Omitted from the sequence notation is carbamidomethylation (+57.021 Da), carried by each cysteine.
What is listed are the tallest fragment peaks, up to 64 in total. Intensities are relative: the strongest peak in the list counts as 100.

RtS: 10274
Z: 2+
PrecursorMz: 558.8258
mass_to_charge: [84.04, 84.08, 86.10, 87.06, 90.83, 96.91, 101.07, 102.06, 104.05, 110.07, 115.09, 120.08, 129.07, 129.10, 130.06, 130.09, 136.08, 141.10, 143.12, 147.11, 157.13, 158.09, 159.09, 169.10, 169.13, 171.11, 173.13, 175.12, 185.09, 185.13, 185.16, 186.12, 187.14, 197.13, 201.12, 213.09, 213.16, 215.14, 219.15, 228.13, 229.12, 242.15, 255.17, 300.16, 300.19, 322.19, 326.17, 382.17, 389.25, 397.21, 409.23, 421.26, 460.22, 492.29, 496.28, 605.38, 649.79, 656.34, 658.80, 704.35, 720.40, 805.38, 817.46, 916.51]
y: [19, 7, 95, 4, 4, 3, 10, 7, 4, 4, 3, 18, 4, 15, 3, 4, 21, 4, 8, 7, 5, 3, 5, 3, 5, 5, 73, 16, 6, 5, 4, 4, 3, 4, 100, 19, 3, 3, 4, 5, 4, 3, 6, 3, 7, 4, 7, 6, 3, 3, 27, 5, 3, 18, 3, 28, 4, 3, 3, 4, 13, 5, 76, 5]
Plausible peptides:
- SLVPDIAVFR	confident, 99%
PTMs: none
Chemical formula: C52H85N13O14
Precursor mass error: +2.8 ppm
Explained intensity: 75%
Bond coverage: 8 of 9
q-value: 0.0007
Annotated peaks: 175.12 [y1], 322.19 [y2], 421.26 [y3], 492.29 [y4], 605.38 [y5], 720.40 [y6], 817.46 [y7], 409.23 [y7++], 201.12 [b2], 300.19 [b3], 158.09 [y1-NH3], 173.13 [a2], 143.12 [AV-CO internal], 157.13 [IA-CO internal], 169.13 [VP-CO internal], 171.11 [AV internal], 185.09 [PD-CO internal], 185.13 [IA internal], 185.16 [LV-CO internal], 197.13 [VP internal], 213.09 [PD internal], 213.16 [LV internal], 229.12 [DI internal], 300.16 [DIA internal], 326.17 [PDI internal], 397.21 [PDIA internal], 496.28 [PDIAV internal], 86.10 [immonium L/I], 120.08 [immonium F]

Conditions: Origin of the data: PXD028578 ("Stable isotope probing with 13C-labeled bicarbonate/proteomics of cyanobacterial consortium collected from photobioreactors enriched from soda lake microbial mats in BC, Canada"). Taxon: Phormidium sp. OSCR. Digestion was done with trypsin. Mass spectrometer Q Exactive, fragmentation HCD.